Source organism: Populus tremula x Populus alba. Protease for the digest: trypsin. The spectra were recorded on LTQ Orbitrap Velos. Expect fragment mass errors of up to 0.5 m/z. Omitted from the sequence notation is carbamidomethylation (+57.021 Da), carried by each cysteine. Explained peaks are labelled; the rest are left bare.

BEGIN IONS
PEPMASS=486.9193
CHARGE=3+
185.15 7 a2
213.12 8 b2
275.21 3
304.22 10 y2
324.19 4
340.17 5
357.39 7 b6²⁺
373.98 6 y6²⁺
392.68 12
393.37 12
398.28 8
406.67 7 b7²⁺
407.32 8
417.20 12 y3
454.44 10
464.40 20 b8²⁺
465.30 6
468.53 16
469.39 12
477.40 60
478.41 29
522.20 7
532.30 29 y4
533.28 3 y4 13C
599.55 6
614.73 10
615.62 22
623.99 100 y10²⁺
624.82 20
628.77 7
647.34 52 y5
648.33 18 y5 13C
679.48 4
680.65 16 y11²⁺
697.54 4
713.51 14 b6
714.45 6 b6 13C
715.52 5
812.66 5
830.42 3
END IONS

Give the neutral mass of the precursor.
1457.736 Da, which is the difference m/z − 1.00728 multiplied by 3.

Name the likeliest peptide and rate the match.
VIKEENVDDIER (confidence 99%)

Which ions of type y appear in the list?
y2, y3, y4, y5, y6, y10 and y11.

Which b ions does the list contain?
b2, b6, b7 and b8.

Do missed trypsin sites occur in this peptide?
Uncut after K3; total 1.